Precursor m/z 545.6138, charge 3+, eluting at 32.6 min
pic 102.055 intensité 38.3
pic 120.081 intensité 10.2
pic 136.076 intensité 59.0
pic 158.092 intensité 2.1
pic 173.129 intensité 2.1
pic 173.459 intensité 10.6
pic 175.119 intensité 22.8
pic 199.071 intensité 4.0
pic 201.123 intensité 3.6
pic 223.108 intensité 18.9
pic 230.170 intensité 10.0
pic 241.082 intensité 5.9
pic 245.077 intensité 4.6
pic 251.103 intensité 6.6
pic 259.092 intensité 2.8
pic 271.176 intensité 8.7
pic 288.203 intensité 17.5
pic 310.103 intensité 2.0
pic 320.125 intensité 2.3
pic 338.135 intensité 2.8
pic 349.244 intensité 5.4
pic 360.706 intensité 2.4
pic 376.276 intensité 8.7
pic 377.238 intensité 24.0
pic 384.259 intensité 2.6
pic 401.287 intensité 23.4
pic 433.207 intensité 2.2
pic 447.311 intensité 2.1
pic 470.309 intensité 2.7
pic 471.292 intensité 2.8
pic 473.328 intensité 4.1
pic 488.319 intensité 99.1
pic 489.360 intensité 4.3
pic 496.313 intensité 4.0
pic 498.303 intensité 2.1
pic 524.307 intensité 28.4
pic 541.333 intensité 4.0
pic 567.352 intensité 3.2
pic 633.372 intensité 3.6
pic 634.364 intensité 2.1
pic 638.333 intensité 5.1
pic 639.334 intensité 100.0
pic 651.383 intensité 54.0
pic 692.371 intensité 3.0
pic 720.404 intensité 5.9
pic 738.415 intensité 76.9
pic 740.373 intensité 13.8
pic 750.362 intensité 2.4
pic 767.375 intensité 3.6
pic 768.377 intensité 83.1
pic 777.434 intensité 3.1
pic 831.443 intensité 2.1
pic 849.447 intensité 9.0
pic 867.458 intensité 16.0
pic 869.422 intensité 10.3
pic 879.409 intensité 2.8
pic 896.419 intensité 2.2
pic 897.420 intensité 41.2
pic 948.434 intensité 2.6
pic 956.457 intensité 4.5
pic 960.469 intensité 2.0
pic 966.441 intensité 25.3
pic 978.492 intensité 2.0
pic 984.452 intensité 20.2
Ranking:
- [TMT6plex]-FFDEESYSLLR - 0.99
Theoretical neutral mass: 1633.8191 Da | Error: +0.3 ppm | Share of listed intensity explained: 91% | Backbone bonds with an ion: 10 of 10 | Organism: Homo sapiens | Observed mass: 1633.820 Da | Order not shown by the fragments: none
Peak assignments:
pic 102.055 intensité 38.3 E immonium
pic 120.081 intensité 10.2 F immonium
pic 136.076 intensité 59.0 Y immonium
pic 158.092 intensité 2.1 y1-NH3
pic 173.129 intensité 2.1 SL-CO internal
pic 173.459 intensité 10.6 ?
pic 175.119 intensité 22.8 y1
pic 199.071 intensité 4.0 ?
pic 201.123 intensité 3.6 SL internal
pic 223.108 intensité 18.9 SY-CO internal
pic 230.170 intensité 10.0 cleaved tag
pic 241.082 intensité 5.9 EE-H2O internal
pic 245.077 intensité 4.6 DE internal
pic 251.103 intensité 6.6 SY internal
pic 259.092 intensité 2.8 EE internal
pic 271.176 intensité 8.7 y2-NH3
pic 288.203 intensité 17.5 y2
pic 310.103 intensité 2.0 ?
pic 320.125 intensité 2.3 SYS-H2O internal
pic 338.135 intensité 2.8 SYS internal
pic 349.244 intensité 5.4 a1
pic 360.706 intensité 2.4 y6-H2O++
pic 376.276 intensité 8.7 ?
pic 377.238 intensité 24.0 b1
pic 384.259 intensité 2.6 y3-NH3
pic 401.287 intensité 23.4 y3
pic 433.207 intensité 2.2 ?
pic 447.311 intensité 2.1 ?
pic 470.309 intensité 2.7 y4-H2O
pic 471.292 intensité 2.8 y4-NH3
pic 473.328 intensité 4.1 ?
pic 488.319 intensité 99.1 y4
pic 489.360 intensité 4.3 ?
pic 496.313 intensité 4.0 a2
pic 498.303 intensité 2.1 ?
pic 524.307 intensité 28.4 b2
pic 541.333 intensité 4.0 ?
pic 567.352 intensité 3.2 ?
pic 633.372 intensité 3.6 y5-H2O
pic 634.364 intensité 2.1 ?
pic 638.333 intensité 5.1 ?
pic 639.334 intensité 100.0 b3
pic 651.383 intensité 54.0 y5
pic 692.371 intensité 3.0 ?
pic 720.404 intensité 5.9 y6-H2O
pic 738.415 intensité 76.9 y6
pic 740.373 intensité 13.8 ?
pic 750.362 intensité 2.4 b4-H2O
pic 767.375 intensité 3.6 ?
pic 768.377 intensité 83.1 b4
pic 777.434 intensité 3.1 ?
pic 831.443 intensité 2.1 ?
pic 849.447 intensité 9.0 y7-H2O
pic 867.458 intensité 16.0 y7
pic 869.422 intensité 10.3 a5
pic 879.409 intensité 2.8 b5-H2O
pic 896.419 intensité 2.2 ?
pic 897.420 intensité 41.2 b5
pic 948.434 intensité 2.6 ?
pic 956.457 intensité 4.5 a6
pic 960.469 intensité 2.0 ?
pic 966.441 intensité 25.3 b6-H2O
pic 978.492 intensité 2.0 y8-H2O
pic 984.452 intensité 20.2 b6

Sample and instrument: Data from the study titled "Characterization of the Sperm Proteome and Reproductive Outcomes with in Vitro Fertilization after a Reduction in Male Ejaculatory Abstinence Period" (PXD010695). The specimen is from Homo sapiens. Sample details: material: sperm from semen; clinical group: normal. Cleavage enzyme: trypsin. Acquisition: HCD on Orbitrap Fusion.